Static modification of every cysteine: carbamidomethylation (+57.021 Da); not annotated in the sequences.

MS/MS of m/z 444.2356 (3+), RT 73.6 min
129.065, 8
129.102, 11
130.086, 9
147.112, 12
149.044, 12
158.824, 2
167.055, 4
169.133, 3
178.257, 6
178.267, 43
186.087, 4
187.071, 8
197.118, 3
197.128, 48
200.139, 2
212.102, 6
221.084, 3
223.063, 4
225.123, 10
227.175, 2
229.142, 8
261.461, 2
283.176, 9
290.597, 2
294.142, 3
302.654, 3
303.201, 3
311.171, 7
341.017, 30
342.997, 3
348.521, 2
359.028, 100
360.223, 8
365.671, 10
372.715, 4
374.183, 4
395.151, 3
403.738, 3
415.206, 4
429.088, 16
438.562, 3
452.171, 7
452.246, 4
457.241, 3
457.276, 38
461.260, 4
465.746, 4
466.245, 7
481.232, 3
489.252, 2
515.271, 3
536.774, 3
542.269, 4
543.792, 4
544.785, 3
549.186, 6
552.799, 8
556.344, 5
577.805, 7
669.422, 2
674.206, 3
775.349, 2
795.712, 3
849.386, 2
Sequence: KAKEQAAQEAEK
Confidence in the match: fair, 75%
Could also be: anything else - speculative, 25%
Annotated peaks: y1-H2O 129.102, y1-NH3 130.086, y1 147.112, b2 200.139, b4++ 229.142, y5++ 302.654, prec-NH3+++ 438.562, b4 457.276

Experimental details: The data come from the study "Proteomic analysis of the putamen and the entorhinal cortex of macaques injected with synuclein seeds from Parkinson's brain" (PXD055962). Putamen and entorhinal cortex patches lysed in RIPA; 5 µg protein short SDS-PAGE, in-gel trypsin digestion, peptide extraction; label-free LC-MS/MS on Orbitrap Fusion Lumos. Recorded for this sample: organism: Papio (baboon). Enzyme: trypsin. Acquired on Orbitrap Fusion Lumos with HCD.